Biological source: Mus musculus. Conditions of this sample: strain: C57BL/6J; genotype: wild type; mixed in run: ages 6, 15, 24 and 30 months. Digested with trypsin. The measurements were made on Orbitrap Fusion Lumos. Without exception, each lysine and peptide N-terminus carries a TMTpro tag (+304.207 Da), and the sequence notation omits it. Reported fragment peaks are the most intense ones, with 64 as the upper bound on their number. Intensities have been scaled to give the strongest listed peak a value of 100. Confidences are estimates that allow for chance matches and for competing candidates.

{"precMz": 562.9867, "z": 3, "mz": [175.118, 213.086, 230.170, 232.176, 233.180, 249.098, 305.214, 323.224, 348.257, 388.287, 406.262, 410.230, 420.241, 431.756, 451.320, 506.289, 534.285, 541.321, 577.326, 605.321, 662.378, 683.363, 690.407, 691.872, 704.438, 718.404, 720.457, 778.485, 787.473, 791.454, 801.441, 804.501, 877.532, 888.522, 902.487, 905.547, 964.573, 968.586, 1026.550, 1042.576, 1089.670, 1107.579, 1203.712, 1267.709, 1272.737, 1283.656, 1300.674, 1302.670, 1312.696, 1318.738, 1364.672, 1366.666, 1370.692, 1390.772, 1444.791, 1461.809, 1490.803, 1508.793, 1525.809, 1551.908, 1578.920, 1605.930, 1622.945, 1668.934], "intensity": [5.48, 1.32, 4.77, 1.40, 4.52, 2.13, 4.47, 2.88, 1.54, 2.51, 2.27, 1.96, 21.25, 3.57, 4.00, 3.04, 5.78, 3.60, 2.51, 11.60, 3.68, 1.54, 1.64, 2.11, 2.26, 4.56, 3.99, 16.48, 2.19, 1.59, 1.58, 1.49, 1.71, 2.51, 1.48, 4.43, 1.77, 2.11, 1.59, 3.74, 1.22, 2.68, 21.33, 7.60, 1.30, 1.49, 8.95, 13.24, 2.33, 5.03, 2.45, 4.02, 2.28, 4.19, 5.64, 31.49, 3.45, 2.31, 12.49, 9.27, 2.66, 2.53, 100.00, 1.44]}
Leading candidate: N(deam)NAITM(ox)NKR, 99%
PTMs: deamidation on N1 and oxidation on M6 | Molecular formula: C58[13C]14H125N17[15N]4O22S | Theoretical neutral mass: 1685.9380 Da | Matched intensity: 25% | Backbone bonds with an ion: 5 of 8 | Observed mass: 1685.938 Da
Annotated peaks:
* 175.118 = y1
* 305.214 = tag ion
* 420.241 = b1
* 506.289 = a2
* 534.285 = b2
* 577.326 = a3
* 605.321 = b3
* 690.407 = a4
* 704.438 = y3-17
* 718.404 = b4
* 801.441 = b5-18
* 804.501 = y4-64
* 902.487 = b6-64
* 905.547 = y5-64
* 1089.670 = y7-64
* 1203.712 = y8-64
* 1267.709 = y8